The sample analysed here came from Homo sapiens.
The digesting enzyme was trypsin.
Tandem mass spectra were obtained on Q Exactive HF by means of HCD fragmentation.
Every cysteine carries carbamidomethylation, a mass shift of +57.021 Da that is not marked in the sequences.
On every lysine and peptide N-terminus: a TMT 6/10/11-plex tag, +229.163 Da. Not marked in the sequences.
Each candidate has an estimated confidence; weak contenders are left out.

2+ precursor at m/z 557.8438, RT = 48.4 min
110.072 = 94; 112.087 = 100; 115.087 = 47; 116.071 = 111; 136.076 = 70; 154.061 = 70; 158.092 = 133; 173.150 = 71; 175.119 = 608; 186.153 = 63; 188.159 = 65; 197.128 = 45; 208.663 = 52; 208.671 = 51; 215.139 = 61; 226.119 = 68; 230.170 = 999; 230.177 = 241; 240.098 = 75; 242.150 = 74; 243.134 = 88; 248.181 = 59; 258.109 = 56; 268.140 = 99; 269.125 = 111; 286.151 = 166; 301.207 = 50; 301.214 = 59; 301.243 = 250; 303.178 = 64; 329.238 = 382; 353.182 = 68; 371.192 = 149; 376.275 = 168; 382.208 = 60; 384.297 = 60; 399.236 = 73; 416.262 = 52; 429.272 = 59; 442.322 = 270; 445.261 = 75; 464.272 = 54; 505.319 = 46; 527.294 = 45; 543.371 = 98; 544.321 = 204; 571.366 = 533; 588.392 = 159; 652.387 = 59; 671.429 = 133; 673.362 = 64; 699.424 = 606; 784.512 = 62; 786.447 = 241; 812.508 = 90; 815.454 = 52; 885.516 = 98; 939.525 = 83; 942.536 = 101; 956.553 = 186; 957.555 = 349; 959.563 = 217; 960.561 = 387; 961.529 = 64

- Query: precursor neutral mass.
  (m/z − 1.00728) × 2 = 1113.673 Da.

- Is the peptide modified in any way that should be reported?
  No, there is none to report.

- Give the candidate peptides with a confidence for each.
  1) VLEQLQR, probability 0.99

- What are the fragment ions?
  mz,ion
112.087,imm. R-NH3
158.092,y1-NH3+
175.119,y1+
215.139,int(LE-CO)
230.170,whole tag
240.098,int(EQ-H2O)
242.150,int(QL)
243.134,int(LE)
258.109,int(EQ)
286.151,y2-NH3+
301.243,a1+
303.178,y2+
329.238,b1+
353.182,int(LEQ-H2O)
371.192,int(LEQ)
399.236,y3-NH3+
416.262,y3+
442.322,b2+
527.294,y4-NH3+
543.371,a3+
544.321,y4+
571.366,b3+
671.429,a4+
673.362,y5+
699.424,b4+
784.512,a5+
786.447,y6+
812.508,b5+

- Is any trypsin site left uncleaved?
  No site was missed.

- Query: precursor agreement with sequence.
  Theory gives m/z 557.8427; the error is then +1.9 ppm.

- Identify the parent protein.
  Ubiquitin-like protein 4A (UBL4A, P11441), residues 115 to 121.

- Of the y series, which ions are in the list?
  y1, y2, y3, y4, y5 and y6.